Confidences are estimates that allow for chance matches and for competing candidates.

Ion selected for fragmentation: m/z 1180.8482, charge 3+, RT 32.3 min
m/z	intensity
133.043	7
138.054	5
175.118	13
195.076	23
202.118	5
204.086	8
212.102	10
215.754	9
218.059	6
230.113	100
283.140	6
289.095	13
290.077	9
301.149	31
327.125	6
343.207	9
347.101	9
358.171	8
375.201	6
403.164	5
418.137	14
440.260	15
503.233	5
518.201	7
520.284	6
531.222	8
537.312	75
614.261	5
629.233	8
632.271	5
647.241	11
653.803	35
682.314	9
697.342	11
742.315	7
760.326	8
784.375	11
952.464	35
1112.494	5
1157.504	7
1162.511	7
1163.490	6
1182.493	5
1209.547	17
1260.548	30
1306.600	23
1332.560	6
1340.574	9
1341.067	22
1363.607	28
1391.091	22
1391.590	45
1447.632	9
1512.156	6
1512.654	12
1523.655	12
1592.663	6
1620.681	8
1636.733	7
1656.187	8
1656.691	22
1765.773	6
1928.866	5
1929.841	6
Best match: TQAGC(cam)EITC(cam)PVNSH(cam)YELC(cam)GPPC(cam)PASC(cam)PPPAR
Estimated confidence: 65%
Other candidates: none of these, 35%
Observed mass: 3539.523 Da
Ion assignments:
| m/z | ion |
|---|---|
| 133.043 | immonium C(cam) |
| 175.118 | y1+ |
| 202.118 | a2+ |
| 212.102 | b2-H2O+ |
| 218.059 | internal-GC(cam) |
| 230.113 | b2+ |
| 283.140 | b3-H2O+ |
| 289.095 | internal-AGC(cam) |
| 290.077 | internal-C(cam)E |
| 301.149 | b3+ |
| 343.207 | y3+ |
| 347.101 | internal-GC(cam)E |
| 358.171 | b4+ |
| 403.164 | internal-C(cam)EI |
| 418.137 | internal-AGC(cam)E |
| 440.260 | y4+ |
| 518.201 | b5+ |
| 520.284 | y5-NH3+ |
| 537.312 | y5+ |
| 629.233 | b6-H2O+ |
| 647.241 | b6+ |
| 653.803 | y12++ |
| 682.314 | y13++ |
| 697.342 | y6+ |
| 742.315 | b7-H2O+ |
| 760.326 | b7+ |
| 784.375 | y7+ |
| 952.464 | y9+ |
| 1112.494 | y10+ |
| 1209.547 | y11+ |
| 1260.548 | y22++ |
| 1306.600 | y12+ |
| 1340.574 | y23++ |
| 1341.067 | y23++ isotope |
| 1363.607 | y13+ |
| 1391.091 | y24++ |
| 1391.590 | y24++ isotope |
| 1447.632 | y25++ |
| 1512.156 | y26++ |
| 1512.654 | y26++ isotope |
| 1523.655 | y14+ |
| 1620.681 | y28++ |
| 1636.733 | y15+ |
| 1765.773 | y16+ |

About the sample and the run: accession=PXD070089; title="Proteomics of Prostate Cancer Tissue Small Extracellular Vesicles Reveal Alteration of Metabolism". The sample was taken from Mus musculus. Conditions of this sample: material: prostate tissue small extracellular vesicles; extract: ultracentrifugation with iodixanol density cushion. Protein cleavage by trypsin. Note that the data were acquired on Q Exactive HF with HCD fragmentation.